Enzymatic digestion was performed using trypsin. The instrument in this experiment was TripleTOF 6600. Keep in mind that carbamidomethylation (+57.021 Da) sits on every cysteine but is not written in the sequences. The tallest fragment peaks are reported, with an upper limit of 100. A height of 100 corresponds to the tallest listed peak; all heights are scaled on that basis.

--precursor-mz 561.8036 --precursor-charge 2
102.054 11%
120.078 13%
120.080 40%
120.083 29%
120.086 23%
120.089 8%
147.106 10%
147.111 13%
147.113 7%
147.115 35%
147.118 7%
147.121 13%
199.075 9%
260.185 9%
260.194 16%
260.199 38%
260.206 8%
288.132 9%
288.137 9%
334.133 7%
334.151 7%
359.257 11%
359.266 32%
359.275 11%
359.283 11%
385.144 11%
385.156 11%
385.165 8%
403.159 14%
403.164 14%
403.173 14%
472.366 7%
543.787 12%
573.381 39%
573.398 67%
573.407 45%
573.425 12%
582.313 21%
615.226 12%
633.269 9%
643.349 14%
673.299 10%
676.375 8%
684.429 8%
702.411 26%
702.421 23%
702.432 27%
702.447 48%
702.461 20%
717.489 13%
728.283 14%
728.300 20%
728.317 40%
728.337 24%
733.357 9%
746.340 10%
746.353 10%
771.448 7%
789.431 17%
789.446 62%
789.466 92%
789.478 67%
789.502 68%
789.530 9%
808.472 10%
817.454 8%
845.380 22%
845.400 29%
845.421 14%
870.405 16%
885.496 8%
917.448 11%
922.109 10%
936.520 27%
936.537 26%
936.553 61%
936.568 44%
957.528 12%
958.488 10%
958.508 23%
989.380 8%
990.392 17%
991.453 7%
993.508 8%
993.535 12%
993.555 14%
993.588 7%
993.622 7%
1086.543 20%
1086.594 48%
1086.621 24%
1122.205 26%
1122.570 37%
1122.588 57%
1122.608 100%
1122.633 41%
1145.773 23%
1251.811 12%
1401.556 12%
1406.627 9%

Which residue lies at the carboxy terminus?
That is lysine (K).

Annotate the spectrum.
147.113 y1 +K
260.199 y2 +I
359.266 y3 +V
573.398 y5 +TI
702.447 y6 +E
789.466 y7 +S
936.537 y8 +F
993.555 y9 +G
684.429 y6-H2O
771.448 y7-H2O
403.159 b4-H2O
746.340 b7-H2O
845.400 b8-H2O
958.488 b9-H2O
102.054 a1
1122.608 p
120.080 Imm-F

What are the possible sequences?
1. EGFSETIVIK: firm, 99%